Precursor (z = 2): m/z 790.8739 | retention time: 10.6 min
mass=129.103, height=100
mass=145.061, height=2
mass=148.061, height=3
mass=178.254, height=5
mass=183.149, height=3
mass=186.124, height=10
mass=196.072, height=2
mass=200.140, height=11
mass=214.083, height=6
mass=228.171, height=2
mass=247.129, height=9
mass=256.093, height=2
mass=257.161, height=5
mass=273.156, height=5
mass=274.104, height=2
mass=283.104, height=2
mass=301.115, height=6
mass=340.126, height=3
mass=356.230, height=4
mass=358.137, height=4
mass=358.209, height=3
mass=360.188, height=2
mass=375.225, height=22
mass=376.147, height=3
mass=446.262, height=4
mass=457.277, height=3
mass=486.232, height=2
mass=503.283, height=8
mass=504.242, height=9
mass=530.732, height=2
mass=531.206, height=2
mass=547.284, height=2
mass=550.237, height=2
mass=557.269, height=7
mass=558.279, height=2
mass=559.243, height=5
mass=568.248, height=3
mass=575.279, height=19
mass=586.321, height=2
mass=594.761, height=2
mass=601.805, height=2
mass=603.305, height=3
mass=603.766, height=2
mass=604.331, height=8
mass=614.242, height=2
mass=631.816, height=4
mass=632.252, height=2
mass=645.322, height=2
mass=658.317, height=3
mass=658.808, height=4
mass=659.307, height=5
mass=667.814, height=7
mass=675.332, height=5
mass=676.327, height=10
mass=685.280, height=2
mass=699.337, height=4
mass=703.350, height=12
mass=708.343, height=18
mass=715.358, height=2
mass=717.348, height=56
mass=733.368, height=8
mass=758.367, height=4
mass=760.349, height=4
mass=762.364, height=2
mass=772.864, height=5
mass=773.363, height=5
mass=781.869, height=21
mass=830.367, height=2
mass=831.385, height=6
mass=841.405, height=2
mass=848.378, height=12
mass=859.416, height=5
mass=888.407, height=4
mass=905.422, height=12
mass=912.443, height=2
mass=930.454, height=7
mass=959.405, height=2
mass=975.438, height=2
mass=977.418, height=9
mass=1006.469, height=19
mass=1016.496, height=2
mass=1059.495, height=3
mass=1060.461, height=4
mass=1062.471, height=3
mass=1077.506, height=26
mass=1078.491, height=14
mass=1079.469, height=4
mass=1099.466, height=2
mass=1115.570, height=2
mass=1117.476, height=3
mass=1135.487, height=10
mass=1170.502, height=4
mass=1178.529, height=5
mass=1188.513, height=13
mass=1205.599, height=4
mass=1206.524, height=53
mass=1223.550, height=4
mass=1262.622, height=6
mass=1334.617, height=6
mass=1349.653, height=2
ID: GSSSGKATGDETGAKVE (confidence 0.99)
Modifications: none | Error: +0.4 ppm | Intensity explained: 69% | Cleavages seen: 15 of 16 | Measured neutral mass: 1579.733 Da | Stretches of unproven order: G9-D10
Peaks accounted for: [(717.348, "b16^2"), (1206.524, "b14"), (1077.506, "y11"), (375.225, "y3"), (781.869, "p-H2O^2"), (575.279, "b7"), (1006.469, "y10"), (708.343, "b16-H2O^2"), (1188.513, "b14-H2O"), (848.378, "b10"), (905.422, "y9"), (200.140, "int(KA)"), (1135.487, "b13"), (676.327, "b8"), (186.124, "int(GK)"), (247.129, "y2"), (977.418, "b11"), (504.242, "b6"), (604.331, "y6"), (733.368, "y7"), (503.283, "y5"), (667.814, "b15^2"), (557.269, "b7-H2O"), (1334.617, "b15"), (301.115, "b4-H2O"), (1262.622, "y13"), (214.083, "b3-H2O"), (559.243, "b13-H2O^2"), (675.332, "y14^2"), (257.161, "int(GKA)"), (1178.529, "a14"), (273.156, "int(SGK)"), (659.307, "b15-H2O^2+i"), (358.137, "b5-H2O"), (446.262, "y4"), (631.816, "y13^2"), (1205.599, "y12"), (658.808, "b15-H2O^2"), (356.230, "int(GAKV)"), (1060.461, "b12-H2O"), (568.248, "b13^2"), (358.209, "int(GKAT)"), (658.317, "b8-H2O"), (376.147, "b5"), (603.305, "y12^2"), (1117.476, "b13-H2O"), (148.061, "y1"), (1059.495, "y11-H2O"), (1349.653, "y14"), (530.732, "b12-H2O^2"), (145.061, "b2"), (586.321, "y6-H2O"), (547.284, "a7"), (228.171, "int(KV)"), (830.367, "b10-H2O"), (715.358, "y7-H2O"), (603.766, "b14^2"), (360.188, "int(SSGK)"), (274.104, "int(TGD)"), (594.761, "b14-H2O^2"), (959.405, "b11-H2O"), (762.364, "y16^2"), (486.232, "b6-H2O"), (256.093, "int(TGD-H2O)")]

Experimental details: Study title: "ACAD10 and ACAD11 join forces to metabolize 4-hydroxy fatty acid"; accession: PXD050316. The biological material was derived from Homo sapiens. Sample details: material: cell lysate affinity pull-down; extract: anti-HA pull-down. For digestion, Glu-C was used. Recorded with HCD fragmentation (instrument: Orbitrap Fusion Lumos).